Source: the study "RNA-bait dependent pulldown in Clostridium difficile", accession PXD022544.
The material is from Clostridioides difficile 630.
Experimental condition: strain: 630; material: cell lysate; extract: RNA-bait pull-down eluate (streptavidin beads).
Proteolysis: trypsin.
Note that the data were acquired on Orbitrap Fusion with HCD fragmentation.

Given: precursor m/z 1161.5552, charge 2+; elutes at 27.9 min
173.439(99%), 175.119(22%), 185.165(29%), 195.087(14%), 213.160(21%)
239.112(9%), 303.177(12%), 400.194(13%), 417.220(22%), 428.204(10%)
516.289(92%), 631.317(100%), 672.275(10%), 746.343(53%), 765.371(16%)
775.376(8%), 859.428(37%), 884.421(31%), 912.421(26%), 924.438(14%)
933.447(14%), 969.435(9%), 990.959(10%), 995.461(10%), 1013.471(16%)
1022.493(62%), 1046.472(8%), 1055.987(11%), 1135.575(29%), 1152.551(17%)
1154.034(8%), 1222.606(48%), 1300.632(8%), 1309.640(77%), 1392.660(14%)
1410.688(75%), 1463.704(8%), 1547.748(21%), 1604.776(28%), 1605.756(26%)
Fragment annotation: y5 631.317, y4 516.289, y11 1309.640, y12 1410.688, y8 1022.493, y6 746.343, y10 1222.606, y7 859.428, a9 884.421, y9 1135.575, a2 185.165, y14 1604.776, b9 912.421, y1 175.119, y3 417.220, b2 213.160, y13 1547.748, p-H2O++ 1152.551, y13-H2O++ 765.371, b10 1013.471, internal GH 195.087, y17-H2O++ 924.438, y17++ 933.447, y3-NH3 400.194, y2 303.177, b10-H2O 995.461, y18++ 990.959, internal HT 239.112, y19-H2O++ 1046.472
Best match: LVEDGGFGHTSSLYIDDVNQR
Est. probability: 0.99
Calculated monoisotopic mass: 2321.0924 Da | Mass error: +1.5 ppm | Intensity explained: 82% | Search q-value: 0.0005 | Organism: Clostridioides difficile | Measured neutral mass: 2321.096 Da